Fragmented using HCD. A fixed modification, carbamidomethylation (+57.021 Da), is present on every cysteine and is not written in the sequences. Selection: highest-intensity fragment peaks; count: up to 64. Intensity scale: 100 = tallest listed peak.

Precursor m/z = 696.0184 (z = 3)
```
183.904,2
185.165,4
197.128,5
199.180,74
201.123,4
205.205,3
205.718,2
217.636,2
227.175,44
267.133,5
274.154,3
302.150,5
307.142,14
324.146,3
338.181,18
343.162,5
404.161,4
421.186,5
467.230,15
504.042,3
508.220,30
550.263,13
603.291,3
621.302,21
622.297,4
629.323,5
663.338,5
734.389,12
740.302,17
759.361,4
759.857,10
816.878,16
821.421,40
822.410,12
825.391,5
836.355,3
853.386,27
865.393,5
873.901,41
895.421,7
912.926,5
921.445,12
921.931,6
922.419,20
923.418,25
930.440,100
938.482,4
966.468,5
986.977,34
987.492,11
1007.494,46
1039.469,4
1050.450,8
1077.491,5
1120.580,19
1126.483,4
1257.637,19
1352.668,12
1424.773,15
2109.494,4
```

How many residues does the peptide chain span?
Residues: 17.

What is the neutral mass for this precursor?
2085.033 Da, which is the difference m/z − 1.00728 multiplied by 3.

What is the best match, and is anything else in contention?
* ILLNDMEHLWSLLSNCK (near certain, 99%)

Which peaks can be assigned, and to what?
a2 199.180, int SL 201.123, b2 227.175, y5-H2O(2+) 302.150, y2 307.142, int LND 343.162, y3-NH3 404.161, y3 421.186, y4 508.220, y5-H2O 603.291, y5 621.302, y10(2+) 629.323, y6 734.389, y12(2+) 759.361, y13(2+) 816.878, y7 821.421, y14-NH3(2+) 865.393, y14(2+) 873.901, y15-H2O(2+) 921.445, y15-NH3(2+) 921.931, y15(2+) 930.440, b8 966.468, y16(2+) 986.977, y8 1007.494, y9 1120.580, y10 1257.637, b11 1352.668

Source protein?
Damage-control phosphatase ARMT1 (ARMT1, Q9H993), residues 221 to 237.